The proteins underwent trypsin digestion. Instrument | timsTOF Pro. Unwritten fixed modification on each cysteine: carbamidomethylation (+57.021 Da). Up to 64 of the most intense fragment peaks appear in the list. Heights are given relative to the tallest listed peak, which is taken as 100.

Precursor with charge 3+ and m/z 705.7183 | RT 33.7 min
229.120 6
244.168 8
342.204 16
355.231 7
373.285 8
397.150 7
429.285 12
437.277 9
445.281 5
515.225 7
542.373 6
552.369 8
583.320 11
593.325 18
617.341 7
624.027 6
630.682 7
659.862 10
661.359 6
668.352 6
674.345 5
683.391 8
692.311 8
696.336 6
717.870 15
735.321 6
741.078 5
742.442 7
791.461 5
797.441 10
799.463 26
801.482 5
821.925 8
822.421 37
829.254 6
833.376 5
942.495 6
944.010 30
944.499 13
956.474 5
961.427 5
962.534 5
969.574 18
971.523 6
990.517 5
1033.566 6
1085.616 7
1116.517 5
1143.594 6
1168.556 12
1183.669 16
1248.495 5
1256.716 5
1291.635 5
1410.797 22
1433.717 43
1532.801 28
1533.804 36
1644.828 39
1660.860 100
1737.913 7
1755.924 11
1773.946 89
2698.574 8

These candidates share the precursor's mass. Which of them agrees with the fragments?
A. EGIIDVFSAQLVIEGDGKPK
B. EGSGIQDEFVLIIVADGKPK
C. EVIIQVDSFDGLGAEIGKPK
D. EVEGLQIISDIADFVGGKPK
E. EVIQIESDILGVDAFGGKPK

Best fit: C

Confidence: very high
Matched peaks: 244.168 = y2; 429.285 = y4; 542.373 = y5; 742.442 = y7; 799.463 = y8; 969.574 = y10; 659.862 = y13++; 1433.717 = y14; 1532.801 = y15; 1660.860 = y16; 1773.946 = y17; 944.010 = y18++; 229.120 = b2; 342.204 = b3; 797.441 = b7; 355.231 = y3-NH3; 821.925 = y16-H2O++; 822.421 = y16-NH3++; 1755.924 = y17-H2O; 437.277 = b4-H2O; 1533.804 = y15 isotope